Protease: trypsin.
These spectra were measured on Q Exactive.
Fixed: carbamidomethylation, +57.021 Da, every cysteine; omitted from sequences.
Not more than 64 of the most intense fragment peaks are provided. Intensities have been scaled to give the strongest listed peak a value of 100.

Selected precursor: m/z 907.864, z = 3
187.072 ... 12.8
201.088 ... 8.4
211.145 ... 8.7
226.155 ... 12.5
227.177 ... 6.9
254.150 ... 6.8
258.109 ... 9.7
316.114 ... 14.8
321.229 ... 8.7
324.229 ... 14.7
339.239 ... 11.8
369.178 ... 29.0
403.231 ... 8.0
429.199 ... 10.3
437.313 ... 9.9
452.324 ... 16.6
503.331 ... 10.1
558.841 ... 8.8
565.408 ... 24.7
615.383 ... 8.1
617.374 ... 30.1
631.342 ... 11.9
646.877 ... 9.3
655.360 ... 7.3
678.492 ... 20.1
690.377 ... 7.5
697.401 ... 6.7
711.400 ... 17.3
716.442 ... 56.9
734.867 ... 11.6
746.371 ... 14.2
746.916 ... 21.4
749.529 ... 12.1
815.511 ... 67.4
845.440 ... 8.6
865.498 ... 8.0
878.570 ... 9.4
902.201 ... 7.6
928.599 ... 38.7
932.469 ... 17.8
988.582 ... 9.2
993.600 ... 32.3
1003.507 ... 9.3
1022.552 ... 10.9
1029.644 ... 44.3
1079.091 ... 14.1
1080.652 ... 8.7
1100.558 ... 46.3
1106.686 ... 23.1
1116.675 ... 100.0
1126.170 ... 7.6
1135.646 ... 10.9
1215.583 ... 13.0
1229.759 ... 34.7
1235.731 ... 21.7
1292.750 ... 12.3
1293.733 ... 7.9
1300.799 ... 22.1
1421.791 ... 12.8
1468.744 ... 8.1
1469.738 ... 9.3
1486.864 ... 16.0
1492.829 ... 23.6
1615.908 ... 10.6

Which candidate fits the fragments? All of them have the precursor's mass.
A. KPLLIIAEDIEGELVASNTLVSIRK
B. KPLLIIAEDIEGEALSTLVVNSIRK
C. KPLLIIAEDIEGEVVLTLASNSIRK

Result: B, KPLLIIAEDIEGEALSTLVVNSIRK.

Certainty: 0.99
Labelled peaks: {"187.072": "EG internal", "201.088": "AE internal", "211.145": "PL internal", "226.155": "b2", "227.177": "LL internal", "258.109": "GEA internal", "316.114": "AED internal", "321.229": "b3-H2O", "324.229": "PLL internal", "339.239": "b3", "429.199": "IAED internal", "437.313": "PLLI internal", "452.324": "b4", "503.331": "y4", "558.841": "y10(2+)", "565.408": "b5", "615.383": "y11(2+)", "617.374": "y5", "646.877": "b12(2+)", "678.492": "b6", "711.400": "b13(2+)", "716.442": "y6", "746.916": "b14(2+)", "749.529": "b7", "815.511": "y7", "878.570": "b8", "928.599": "y8", "993.600": "b9", "1022.552": "y19(2+)", "1029.644": "y9", "1079.091": "y20(2+)", "1106.686": "b10", "1116.675": "y10", "1135.646": "y21(2+)", "1229.759": "y11", "1235.731": "b11", "1292.750": "b12", "1300.799": "y12", "1421.791": "b13", "1486.864": "y14", "1492.829": "b14", "1615.908": "y15"}
Another precursor seems to contribute: DGEEFVAEFDLPGVDPASVDLDVER/3 at m/z 907.42, with y3 403.231, y5 631.342, y6 746.371, y7 845.440, y8 932.469, y9 1003.507, y10 1100.558, y11 1215.583